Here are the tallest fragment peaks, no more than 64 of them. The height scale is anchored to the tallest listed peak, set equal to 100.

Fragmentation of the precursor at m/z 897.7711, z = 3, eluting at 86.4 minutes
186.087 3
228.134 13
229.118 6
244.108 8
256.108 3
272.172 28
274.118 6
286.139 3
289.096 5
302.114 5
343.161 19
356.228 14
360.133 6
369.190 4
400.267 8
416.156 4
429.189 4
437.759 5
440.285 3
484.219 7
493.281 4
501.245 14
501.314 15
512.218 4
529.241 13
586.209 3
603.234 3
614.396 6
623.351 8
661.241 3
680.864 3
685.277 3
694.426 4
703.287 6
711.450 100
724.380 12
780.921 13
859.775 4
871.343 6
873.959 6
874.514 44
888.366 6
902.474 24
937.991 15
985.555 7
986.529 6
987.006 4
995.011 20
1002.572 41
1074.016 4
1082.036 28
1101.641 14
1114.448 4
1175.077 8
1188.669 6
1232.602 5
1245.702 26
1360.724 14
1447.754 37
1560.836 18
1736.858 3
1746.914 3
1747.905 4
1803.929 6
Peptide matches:
  GGLDWC[Propionamide]NAGWLSDGSVQYPITKPR	99%
Formula: C120H179N33O36S
Calculated mass: 2690.2911 Da
Mass error: +0.1 ppm
Explained intensity: 91%
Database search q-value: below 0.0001
Organism: Homo sapiens
Observed mass: 2690.291 Da
Order not fixed by the main ion series: G1-L3, P23-R24
Marked peaks: 186.087 [NA internal]; 228.134 [b3]; 229.118 [LD internal]; 244.108 [GW internal]; 272.172 [y2]; 274.118 [DW-CO internal]; 286.139 [GLD internal]; 289.096 [C[Propionamide]N internal]; 302.114 [DW internal]; 343.161 [b4]; 356.228 [y6++]; 360.133 [C[Propionamide]NA internal]; 400.267 [y3]; 429.189 [NAGW internal]; 437.759 [y7++]; 440.285 [PITK internal]; 493.281 [y8-NH3++]; 501.245 [a5]; 501.314 [y4]; 529.241 [b5]; 614.396 [y5]; 623.351 [y11++]; 680.864 [y12++]; 685.277 [b6-H2O]; 694.426 [y6-NH3]; 703.287 [b6]; 711.450 [y6]; 724.380 [y13++]; 780.921 [y14++]; 871.343 [b8-NH3]; 873.959 [y15++]; 874.514 [y7]; 888.366 [b8]; 902.474 [y16++]; 937.991 [y17++]; 995.011 [y18++]; 1002.572 [y8]; 1082.036 [y19++]; 1101.641 [y9]; 1114.448 [b10-NH3]; 1175.077 [y20++]; 1188.669 [y10]; 1245.702 [y11]; 1360.724 [y12]; 1447.754 [y13]; 1560.836 [y14]; 1746.914 [y15]; 1747.905 [y15 isotope]; 1803.929 [y16]

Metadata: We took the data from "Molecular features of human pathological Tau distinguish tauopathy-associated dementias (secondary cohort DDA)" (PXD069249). The sample comes from Homo sapiens. Experimental condition: material: brain tissue, Brodmann area 39; extract: sarkosyl-insoluble fraction; clinical group: Pick's disease. The digest was prepared with trypsin. Data were collected with HCD fragmentation on Q Exactive HF.